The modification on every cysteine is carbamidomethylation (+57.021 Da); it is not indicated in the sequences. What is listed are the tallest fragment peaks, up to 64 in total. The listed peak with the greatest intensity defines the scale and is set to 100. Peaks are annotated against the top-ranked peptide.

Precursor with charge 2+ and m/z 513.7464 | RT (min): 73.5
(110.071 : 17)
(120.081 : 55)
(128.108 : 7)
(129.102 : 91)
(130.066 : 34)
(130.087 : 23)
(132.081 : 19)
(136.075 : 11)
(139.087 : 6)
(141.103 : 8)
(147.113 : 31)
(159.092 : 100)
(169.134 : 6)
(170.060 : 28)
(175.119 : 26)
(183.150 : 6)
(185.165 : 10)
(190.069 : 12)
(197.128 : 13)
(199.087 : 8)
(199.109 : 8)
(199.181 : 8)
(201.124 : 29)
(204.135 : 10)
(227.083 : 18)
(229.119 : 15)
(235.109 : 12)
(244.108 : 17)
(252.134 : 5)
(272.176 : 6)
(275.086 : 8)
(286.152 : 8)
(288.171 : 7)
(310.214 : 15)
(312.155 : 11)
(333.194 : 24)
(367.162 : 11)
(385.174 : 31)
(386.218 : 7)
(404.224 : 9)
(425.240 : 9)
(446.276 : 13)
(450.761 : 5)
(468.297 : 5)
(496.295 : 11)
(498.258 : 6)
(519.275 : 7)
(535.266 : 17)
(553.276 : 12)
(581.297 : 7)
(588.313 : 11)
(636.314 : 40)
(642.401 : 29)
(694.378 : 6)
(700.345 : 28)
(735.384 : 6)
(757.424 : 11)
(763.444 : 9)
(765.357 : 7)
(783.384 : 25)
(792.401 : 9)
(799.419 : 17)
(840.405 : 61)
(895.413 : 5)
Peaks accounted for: 175.119 y1 +R, 404.224 y3 +TQ, 535.266 y4 +M, 636.314 y5 +T, 783.384 y6 +F, 840.405 y7 +G, 244.108 b2 +WG, 286.152 y2-NH3, 386.218 y3-H2O, 120.081 F immonium, 159.092 W immonium
Top candidate: WGFTMTQR 0.99
Modified residues: none
Formula: C46H67N13O12S
Calculated monoisotopic mass: 1025.4753 Da
Bonds covered: 6 of 7
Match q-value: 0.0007
Protein: Beta-ureidopropionase (101737692, A0A8R1WJ61)
Position in protein: 355-362
Observed mass: 1025.478 Da
Order not fixed by the main ion series: T6-Q7

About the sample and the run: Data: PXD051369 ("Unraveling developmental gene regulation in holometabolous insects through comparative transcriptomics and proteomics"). The sample originates from Bombyx mori. The enzyme used for digestion was trypsin. The mass spectrometer used was Orbitrap Exploris 480, with HCD as the fragmentation method.